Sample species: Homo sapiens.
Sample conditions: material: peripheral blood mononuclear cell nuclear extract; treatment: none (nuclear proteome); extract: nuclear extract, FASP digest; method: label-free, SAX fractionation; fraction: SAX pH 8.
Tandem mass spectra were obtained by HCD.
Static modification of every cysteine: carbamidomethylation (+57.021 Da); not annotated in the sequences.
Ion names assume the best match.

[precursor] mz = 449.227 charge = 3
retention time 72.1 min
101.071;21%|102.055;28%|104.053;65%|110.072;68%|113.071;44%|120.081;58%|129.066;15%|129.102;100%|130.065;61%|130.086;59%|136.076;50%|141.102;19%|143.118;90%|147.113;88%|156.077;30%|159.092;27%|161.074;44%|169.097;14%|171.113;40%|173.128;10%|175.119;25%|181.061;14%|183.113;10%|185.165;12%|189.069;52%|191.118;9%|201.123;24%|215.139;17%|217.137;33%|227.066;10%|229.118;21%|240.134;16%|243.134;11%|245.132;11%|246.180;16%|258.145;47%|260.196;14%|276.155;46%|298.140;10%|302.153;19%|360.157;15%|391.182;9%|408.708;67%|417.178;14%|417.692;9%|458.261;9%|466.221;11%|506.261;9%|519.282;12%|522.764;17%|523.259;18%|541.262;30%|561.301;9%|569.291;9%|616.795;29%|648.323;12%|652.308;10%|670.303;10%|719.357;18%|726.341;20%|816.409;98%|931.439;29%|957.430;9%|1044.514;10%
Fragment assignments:
102.055: immonium E
104.053: immonium M
129.102: y1-H2O
130.086: y1-NH3
141.102: int(PA-CO)
143.118: a2
147.113: y1
161.074: int(GM-CO)
169.097: int(PA)
171.113: b2
189.069: int(GM)
201.123: int(LD-CO)
217.137: int(ML-CO)
229.118: int(LD)
245.132: int(ML)
258.145: y2-H2O
276.155: y2
298.140: int(PAE)
302.153: b3
360.157: int(MLD)
391.182: y3
408.708: y7++
417.178: int(GMLD)
466.221: y8++
519.282: y4
522.764: y9++
541.262: int(PAEKD)
616.795: y11++
648.323: y5
670.303: int(PAEKDE)
719.357: y6
816.409: y7
931.439: y8
1044.514: y9
Assignment: LGMLDPAEKDEK
Probability correct: 99%
PTMs: none
Calculated monoisotopic mass: 1344.6595 Da
Explained intensity: 65%
Bonds covered: 11 of 11
Neutral mass: 1344.659 Da
Order taken from the database: none